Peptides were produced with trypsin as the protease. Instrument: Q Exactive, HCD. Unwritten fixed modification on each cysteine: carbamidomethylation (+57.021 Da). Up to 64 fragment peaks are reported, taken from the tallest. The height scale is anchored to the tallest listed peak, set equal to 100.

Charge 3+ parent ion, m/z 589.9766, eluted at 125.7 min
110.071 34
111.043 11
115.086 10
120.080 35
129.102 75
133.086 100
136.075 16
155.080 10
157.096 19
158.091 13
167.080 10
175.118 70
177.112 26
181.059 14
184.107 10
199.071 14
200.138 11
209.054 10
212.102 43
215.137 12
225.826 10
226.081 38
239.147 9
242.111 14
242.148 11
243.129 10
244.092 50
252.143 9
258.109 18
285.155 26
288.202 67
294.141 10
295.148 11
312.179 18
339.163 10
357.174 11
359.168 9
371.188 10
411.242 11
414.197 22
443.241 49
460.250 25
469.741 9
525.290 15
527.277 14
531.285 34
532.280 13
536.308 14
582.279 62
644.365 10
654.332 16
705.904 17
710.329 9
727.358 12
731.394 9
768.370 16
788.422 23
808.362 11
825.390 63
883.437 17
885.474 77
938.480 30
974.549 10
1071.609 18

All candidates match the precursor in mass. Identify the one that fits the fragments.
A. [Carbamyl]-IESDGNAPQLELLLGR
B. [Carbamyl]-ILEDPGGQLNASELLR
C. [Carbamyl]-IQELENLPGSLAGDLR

Choose C, [Carbamyl]-IQELENLPGSLAGDLR. Per candidate, the matched b and y ions number 2 for A, 3 for B and 14 for C.

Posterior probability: 0.90
Peak labels:
- a1, 129.10
- b1, 157.10
- y1-NH3, 158.09
- y1, 175.12
- internal PGS, 242.11
- internal LAG, 242.15
- internal AGD, 244.09
- b2, 285.16
- y2, 288.20
- internal LEN-H2O, 339.16
- internal LEN, 357.17
- internal QEL, 371.19
- b3, 414.20
- y9 2+, 443.24
- y4, 460.25
- b4, 527.28
- y5, 531.29
- y6, 644.37
- y7, 731.39
- y8, 788.42
- b7, 883.44
- y9, 885.47